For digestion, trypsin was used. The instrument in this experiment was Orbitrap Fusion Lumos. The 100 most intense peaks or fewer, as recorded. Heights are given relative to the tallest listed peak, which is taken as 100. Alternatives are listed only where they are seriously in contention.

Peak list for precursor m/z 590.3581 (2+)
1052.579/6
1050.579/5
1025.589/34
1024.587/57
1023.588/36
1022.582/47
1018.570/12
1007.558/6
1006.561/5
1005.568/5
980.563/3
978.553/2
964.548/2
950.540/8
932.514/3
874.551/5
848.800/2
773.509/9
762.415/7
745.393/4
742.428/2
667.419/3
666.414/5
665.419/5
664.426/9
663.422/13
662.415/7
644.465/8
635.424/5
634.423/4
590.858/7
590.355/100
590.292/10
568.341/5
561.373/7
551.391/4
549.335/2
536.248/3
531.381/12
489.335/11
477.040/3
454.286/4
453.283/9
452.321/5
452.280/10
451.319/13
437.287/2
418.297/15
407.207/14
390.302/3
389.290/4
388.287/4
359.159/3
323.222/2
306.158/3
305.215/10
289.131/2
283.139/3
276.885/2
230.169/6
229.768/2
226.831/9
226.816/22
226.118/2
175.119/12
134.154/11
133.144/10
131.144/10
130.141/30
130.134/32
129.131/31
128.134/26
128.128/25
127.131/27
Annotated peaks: 127.131 = tag reporter; 128.128 = tag reporter; 128.134 = tag reporter; 129.131 = tag reporter; 130.134 = tag reporter; 130.141 = tag reporter; 131.144 = tag reporter; 133.144 = tag reporter; 134.154 = tag reporter; 175.119 = y1; 289.131 = y2-NH3; 305.215 = whole tag; 306.158 = y2; 390.302 = a1; 407.207 = y3; 418.297 = b1; 531.381 = b2; 536.248 = y4; 590.355 = p²⁺; 590.858 = p²⁺ iso1; 644.465 = b3; 745.393 = y6-NH3; 762.415 = y6; 773.509 = b4; 874.551 = b5
Candidate: (tmtpro)-LLLETMR
Estimated confidence: 99%
Chemical formula: C46[13C]7H95N11[15N]2O14S; Precursor error: -0.1 ppm; Share of listed intensity explained: 49%; Backbone bonds with an ion: 6 of 6; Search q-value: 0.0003; Precursor neutral mass: 1178.702 Da; Order not shown by the fragments: none